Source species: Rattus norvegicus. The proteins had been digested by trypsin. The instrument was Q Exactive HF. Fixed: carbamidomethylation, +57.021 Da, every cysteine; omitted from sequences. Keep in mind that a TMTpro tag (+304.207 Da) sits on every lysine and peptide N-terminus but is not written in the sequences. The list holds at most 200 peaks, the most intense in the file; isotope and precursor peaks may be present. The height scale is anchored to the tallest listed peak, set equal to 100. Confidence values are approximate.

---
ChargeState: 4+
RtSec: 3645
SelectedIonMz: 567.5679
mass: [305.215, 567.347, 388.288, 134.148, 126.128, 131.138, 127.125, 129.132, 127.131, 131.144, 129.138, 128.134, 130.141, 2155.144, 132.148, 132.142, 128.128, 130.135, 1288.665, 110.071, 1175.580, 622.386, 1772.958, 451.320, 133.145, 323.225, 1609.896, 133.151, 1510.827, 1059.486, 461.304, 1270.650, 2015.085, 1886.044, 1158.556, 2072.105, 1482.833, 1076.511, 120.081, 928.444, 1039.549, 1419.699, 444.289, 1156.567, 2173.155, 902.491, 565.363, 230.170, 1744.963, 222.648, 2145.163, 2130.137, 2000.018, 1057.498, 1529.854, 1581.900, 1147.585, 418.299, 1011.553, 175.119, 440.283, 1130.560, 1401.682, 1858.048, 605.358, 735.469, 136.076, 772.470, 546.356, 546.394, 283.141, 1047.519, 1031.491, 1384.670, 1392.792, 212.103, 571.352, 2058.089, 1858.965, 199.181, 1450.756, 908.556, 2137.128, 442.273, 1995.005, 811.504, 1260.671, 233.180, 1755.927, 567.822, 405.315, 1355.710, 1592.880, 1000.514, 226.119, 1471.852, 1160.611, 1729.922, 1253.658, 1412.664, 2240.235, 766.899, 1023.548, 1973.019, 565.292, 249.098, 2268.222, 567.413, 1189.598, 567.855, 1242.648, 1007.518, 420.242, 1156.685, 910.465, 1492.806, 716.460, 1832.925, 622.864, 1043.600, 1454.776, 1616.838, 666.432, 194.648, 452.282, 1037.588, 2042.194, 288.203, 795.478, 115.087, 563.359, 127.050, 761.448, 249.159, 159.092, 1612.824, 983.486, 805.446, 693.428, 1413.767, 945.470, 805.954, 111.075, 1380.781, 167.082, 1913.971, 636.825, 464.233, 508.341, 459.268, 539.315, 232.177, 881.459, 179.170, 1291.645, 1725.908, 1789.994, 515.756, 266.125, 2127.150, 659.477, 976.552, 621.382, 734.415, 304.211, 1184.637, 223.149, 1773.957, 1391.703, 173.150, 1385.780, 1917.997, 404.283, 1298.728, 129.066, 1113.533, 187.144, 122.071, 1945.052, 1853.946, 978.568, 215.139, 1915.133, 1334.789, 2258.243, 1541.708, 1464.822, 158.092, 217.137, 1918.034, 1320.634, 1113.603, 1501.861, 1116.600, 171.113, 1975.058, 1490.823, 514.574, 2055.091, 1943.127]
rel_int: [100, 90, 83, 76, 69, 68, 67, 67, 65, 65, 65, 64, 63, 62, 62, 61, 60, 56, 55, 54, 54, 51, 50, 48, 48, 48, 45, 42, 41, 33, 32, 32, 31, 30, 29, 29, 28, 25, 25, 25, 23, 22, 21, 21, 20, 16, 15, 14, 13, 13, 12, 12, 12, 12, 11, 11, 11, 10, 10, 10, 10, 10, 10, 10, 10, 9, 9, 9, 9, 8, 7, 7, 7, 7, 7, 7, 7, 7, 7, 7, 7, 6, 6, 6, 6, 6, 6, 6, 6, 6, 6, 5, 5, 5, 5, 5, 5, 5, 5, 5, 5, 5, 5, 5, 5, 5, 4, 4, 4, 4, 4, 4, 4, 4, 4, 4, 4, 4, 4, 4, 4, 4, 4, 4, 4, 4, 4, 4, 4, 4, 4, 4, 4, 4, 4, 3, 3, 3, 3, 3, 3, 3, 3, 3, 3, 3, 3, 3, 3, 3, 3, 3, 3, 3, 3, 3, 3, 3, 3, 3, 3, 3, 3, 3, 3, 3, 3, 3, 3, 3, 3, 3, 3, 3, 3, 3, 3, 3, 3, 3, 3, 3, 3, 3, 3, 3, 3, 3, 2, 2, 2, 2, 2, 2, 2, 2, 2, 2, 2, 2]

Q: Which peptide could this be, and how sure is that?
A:
  QHSSSNMVIMLIGNK (0.99)

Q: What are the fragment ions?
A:
mz,ion
451.320,y1
565.363,y2
622.386,y3
735.469,y4
945.470,b6
1076.511,b7
1175.580,b8
1288.665,b9
1419.699,b10
766.899,b11++
605.358,y3-NH3
1592.880,y12-H2O
928.444,b6-NH3
464.233,b6-H2O++
1059.486,b7-NH3
1158.556,b8-NH3
1270.650,b9-H2O
1147.585,a8
1260.671,a9
1391.703,a10
110.071,H immonium
305.215,tag ion
126.128,tag reporter
127.125,tag reporter
127.131,tag reporter
128.128,tag reporter
128.134,tag reporter
129.132,tag reporter
129.138,tag reporter
130.135,tag reporter
130.141,tag reporter
131.138,tag reporter
131.144,tag reporter
132.142,tag reporter
132.148,tag reporter
133.145,tag reporter
133.151,tag reporter
134.148,tag reporter
111.075,H immonium 13C